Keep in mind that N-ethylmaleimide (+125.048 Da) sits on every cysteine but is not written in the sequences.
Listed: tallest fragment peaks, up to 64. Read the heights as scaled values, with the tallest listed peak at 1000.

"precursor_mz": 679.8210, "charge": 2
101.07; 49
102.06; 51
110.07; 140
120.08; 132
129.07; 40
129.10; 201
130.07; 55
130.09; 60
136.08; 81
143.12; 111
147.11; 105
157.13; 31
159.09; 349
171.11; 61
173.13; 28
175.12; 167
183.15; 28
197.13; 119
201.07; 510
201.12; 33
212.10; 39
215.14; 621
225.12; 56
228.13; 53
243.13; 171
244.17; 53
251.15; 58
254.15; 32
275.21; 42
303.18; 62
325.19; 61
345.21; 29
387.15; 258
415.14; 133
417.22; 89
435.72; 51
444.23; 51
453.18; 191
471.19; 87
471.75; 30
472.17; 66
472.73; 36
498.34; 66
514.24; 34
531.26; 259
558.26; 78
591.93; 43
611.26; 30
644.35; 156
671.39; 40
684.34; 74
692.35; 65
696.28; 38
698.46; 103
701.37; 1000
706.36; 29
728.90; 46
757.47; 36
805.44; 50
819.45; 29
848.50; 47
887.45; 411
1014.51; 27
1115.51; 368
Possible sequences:
  EICWGLNNQR at M+1 90%
Elemental formula: C58H88N18O18S
Calculated mass: 1356.6245 Da
Matched intensity: 67%
Bond coverage: 8 of 9
Measured neutral mass: 1357.627 Da (M+1 peak)
Order taken from the database: E1-I2
Peak identities:
101.07; 49 (immonium Q)
102.06; 51 (a1)
110.07; 140 (?)
120.08; 132 (?)
129.07; 40 (?)
129.10; 201 (?)
130.07; 55 (?)
130.09; 60 (?)
136.08; 81 (?)
143.12; 111 (internal GL-CO)
147.11; 105 (?)
157.13; 31 (?)
159.09; 349 (immonium W)
171.11; 61 (internal GL)
173.13; 28 (?)
175.12; 167 (y1)
183.15; 28 (?)
197.13; 119 (?)
201.07; 510 (?)
201.12; 33 (?)
212.10; 39 (?)
215.14; 621 (a2)
225.12; 56 (b2-H2O)
228.13; 53 (internal LN)
243.13; 171 (b2)
244.17; 53 (?)
251.15; 58 (?)
254.15; 32 (?)
275.21; 42 (?)
303.18; 62 (y2)
325.19; 61 (?)
345.21; 29 (?)
387.15; 258 (internal CW-CO)
415.14; 133 (internal CW)
417.22; 89 (y3)
435.72; 51 (y7-NH3^2)
444.23; 51 (y7^2)
453.18; 191 (b3-H2O)
471.19; 87 (b3)
471.75; 30 (?)
472.17; 66 (internal CWG)
472.73; 36 (?)
498.34; 66 (?)
514.24; 34 (y4-NH3)
531.26; 259 (y4)
558.26; 78 (y8^2)
591.93; 43 (?)
611.26; 30 (?)
644.35; 156 (y5)
671.39; 40 (?)
684.34; 74 (y6-NH3)
692.35; 65 (?)
696.28; 38 (b5-H2O)
698.46; 103 (?)
701.37; 1000 (y6)
706.36; 29 (?)
728.90; 46 (?)
757.47; 36 (?)
805.44; 50 (?)
819.45; 29 (?)
848.50; 47 (?)
887.45; 411 (y7)
1014.51; 27 (?)
1115.51; 368 (y8)

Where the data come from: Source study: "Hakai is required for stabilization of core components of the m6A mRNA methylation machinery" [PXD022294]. Organism(s): Drosophila melanogaster. Experimental condition: strain: S2R+; material: cells; genotype: control knockdown (lacZ dsRNA). The sample was digested using trypsin. Fragmentation by HCD; spectra measured on Q Exactive Plus.